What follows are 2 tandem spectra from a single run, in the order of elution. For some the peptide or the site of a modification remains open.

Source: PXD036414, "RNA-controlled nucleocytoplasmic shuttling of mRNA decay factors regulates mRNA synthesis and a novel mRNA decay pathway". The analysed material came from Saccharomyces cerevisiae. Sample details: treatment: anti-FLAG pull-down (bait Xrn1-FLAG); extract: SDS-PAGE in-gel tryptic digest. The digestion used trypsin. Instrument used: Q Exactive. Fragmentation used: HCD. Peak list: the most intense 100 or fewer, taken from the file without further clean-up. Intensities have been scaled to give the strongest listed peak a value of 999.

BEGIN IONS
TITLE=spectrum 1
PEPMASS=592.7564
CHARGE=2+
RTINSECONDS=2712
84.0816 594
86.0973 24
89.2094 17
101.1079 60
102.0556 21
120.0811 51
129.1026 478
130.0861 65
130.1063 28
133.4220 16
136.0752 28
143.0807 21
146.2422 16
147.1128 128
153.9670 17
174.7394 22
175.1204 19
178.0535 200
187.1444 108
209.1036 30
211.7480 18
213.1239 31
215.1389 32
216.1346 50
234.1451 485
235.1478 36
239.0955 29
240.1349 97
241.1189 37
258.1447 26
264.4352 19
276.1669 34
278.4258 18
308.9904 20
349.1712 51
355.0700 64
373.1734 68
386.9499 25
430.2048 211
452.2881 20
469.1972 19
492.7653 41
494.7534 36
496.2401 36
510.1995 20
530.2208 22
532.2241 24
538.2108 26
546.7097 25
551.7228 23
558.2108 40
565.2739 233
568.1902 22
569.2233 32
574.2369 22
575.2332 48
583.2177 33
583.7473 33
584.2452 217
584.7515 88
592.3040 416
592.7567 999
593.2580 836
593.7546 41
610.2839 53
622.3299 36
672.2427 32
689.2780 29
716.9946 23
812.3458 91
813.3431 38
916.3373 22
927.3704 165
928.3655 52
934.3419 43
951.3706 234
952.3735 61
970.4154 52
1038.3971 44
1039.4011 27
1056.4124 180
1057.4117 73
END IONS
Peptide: KEDSN(deam)NFDSK, probability 0.95
Annotation:
imm K-NH3 84.08
a1 101.11
imm E 102.06
imm F 120.08
y1-H2O 129.10
y1-NH3 130.09
y1-H2O iso1 130.11
y1 147.11
y2-H2O 216.13
y2 234.15
y2 iso1 235.15
b2-H2O 240.13
b2-NH3 241.12
b2 258.14
y3 349.17
b3 373.17
y4 496.24
b5-NH3 558.21
b5 575.23
prec-H2O(2+) 583.75
prec-NH3(2+) 584.25
prec-NH3(2+) iso1 584.75
prec(2+) 592.76
prec(2+) iso1 593.26
prec(2+) iso2 593.75
y5 610.28
b6-NH3 672.24
b6 689.28
y7 812.35
y7 iso1 813.34
y8 927.37
y8 iso1 928.37
b8-NH3 934.34
b8 951.37
b8 iso1 952.37
b9 1038.40
b9 iso1 1039.40
y9 1056.41
y9 iso1 1057.41

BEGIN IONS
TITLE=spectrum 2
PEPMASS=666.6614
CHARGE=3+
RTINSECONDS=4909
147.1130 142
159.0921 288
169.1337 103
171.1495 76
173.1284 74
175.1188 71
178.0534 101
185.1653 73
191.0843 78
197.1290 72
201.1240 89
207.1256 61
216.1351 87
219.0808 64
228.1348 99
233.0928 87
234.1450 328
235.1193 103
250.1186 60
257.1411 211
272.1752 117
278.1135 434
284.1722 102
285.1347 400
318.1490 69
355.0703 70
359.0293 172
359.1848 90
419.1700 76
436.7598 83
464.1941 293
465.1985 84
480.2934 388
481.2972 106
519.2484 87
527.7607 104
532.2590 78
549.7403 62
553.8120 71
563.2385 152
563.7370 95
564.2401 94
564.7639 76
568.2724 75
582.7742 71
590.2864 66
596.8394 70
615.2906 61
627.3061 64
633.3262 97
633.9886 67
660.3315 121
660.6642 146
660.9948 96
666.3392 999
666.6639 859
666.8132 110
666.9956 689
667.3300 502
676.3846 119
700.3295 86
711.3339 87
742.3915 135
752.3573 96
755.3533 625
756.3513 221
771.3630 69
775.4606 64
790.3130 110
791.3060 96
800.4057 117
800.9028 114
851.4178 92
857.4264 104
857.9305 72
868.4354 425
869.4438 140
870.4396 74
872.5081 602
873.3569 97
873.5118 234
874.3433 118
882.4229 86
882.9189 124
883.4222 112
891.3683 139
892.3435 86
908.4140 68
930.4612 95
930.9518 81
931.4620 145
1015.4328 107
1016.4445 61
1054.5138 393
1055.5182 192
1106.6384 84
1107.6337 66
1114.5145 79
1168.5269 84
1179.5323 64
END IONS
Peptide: HFNDFETPHPVVTIESK picked at isotope +1, probability 0.70; or HFN(deam)DFETPHPVVTIESK, probability 0.20
Annotation for the leading candidate:
y1 147.11
b3-H2O(2+) 191.08
y2-H2O 216.14
y2 234.15
a2 257.14
b2 285.13
y8(2+) 436.76
y10(2+) 553.81
b9(2+) 563.24
b9(2+) iso1 563.74
b9(2+) iso2 564.24
prec-H2O(3+) 660.33
prec-H2O(3+) iso1 660.66
prec-H2O(3+) iso2 660.99
y6 676.38
y13(2+) 742.39
b13-H2O(2+) 752.36
y7 775.46
b6 790.31
y8 872.51
b7-H2O 873.36
y8 iso1 873.51
b7-NH3 874.34
b15(2+) 882.42
b15(2+) iso1 882.92
b15(2+) iso2 883.42
b7 891.37
y16(2+) 930.46
y10 1106.64
y10 iso1 1107.63